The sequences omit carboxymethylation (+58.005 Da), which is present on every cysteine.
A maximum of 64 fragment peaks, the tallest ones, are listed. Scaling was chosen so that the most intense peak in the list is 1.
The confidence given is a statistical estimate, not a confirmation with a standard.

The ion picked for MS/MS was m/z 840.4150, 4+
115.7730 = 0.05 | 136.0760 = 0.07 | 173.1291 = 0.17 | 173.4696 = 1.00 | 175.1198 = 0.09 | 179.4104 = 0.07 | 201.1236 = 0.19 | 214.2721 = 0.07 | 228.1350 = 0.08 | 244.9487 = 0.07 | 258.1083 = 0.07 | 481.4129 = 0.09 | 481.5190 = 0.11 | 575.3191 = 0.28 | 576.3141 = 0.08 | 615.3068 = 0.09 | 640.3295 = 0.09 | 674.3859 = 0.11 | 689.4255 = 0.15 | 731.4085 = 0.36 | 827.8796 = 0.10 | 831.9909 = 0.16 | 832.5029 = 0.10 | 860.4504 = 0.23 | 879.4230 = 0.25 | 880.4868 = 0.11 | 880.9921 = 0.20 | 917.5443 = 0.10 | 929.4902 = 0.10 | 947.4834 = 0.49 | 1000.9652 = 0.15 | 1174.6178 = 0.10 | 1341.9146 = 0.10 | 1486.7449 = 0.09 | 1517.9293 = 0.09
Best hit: SLEQYDQVLDGAHGASLTDLANLSEGVSLAER, probability 0.90
PTMs: none
Formula: C142H228N40O54
Share of listed intensity explained: 44%
Backbone bonds with an ion: 9 of 31
Taxon: Homo sapiens
Peak identities: [(136.0760, "Y immonium"), (173.1291, "a2"), (175.1198, "y1"), (201.1236, "b2"), (228.1350, "int. QV"), (258.1083, "int. EQ"), (575.3191, "y5"), (674.3859, "y6"), (731.4085, "y7"), (827.8796, "b16-NH3++"), (860.4504, "y8"), (947.4834, "y9"), (1000.9652, "b19++"), (1174.6178, "y11")]

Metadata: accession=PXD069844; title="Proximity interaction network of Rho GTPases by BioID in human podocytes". The sample analysed here came from Homo sapiens. Conditions of this sample: material: immortalized podocytes, streptavidin pulldown; treatment: BioID bait Cdc42; genotype: wild type. Protease for the digest: trypsin. The instrument was Orbitrap Fusion.